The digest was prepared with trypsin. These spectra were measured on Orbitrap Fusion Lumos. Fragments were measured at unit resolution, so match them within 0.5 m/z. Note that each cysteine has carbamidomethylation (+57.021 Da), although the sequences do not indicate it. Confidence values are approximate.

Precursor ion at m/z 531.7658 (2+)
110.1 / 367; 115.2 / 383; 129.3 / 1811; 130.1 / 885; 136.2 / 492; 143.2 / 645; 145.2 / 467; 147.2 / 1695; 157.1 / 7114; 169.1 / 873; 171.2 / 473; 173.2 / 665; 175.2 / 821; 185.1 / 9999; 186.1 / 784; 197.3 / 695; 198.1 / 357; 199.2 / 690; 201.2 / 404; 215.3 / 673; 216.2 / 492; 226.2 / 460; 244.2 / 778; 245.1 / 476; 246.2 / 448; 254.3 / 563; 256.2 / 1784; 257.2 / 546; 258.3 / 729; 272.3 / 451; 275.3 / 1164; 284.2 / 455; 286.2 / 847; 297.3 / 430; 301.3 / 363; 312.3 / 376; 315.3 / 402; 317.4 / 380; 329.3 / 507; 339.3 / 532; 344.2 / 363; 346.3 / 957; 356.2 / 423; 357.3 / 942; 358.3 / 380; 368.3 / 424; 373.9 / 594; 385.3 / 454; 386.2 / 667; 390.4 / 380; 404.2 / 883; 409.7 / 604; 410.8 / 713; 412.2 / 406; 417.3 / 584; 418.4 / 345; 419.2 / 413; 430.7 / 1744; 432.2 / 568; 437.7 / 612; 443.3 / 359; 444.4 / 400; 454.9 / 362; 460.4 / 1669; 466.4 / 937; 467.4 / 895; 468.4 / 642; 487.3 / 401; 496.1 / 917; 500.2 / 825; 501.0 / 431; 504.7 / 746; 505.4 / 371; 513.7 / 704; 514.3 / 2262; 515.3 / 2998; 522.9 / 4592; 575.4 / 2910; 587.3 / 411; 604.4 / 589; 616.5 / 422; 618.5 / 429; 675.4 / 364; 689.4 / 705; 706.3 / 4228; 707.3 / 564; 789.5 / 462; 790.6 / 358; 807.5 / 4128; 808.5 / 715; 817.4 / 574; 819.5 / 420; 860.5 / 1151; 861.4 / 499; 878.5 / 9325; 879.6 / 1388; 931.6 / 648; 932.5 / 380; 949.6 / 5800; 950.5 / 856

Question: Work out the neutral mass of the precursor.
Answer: That works out to 1061.517 Da: (m/z − 1.00728) × 2.

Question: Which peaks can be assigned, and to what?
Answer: {"185.1": "b2", "878.5": "y8", "157.1": "a2", "949.6": "y9", "522.9": "precursor-18^2", "706.3": "y6", "807.5": "y7", "575.4": "y5", "256.2": "b3", "147.2": "y1", "460.4": "y4", "879.6": "y8+i", "275.3": "y2", "860.5": "y8-18", "346.3": "y3", "357.3": "b4", "466.4": "y9-18^2", "404.2": "y7^2", "950.5": "y9+i", "808.5": "y7+i", "931.6": "y9-18", "707.3": "y6+i", "339.3": "b4-18", "789.5": "y7-18", "443.3": "y4-17"}

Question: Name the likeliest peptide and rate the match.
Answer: IAATMDNAQK 99%

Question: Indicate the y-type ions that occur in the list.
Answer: y1, y2, y3, y4, y5, y6, y7, y8 and y9.

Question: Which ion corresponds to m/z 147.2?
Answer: m/z 147.2 is identified as y1, representing the last residue (K), charge 1+.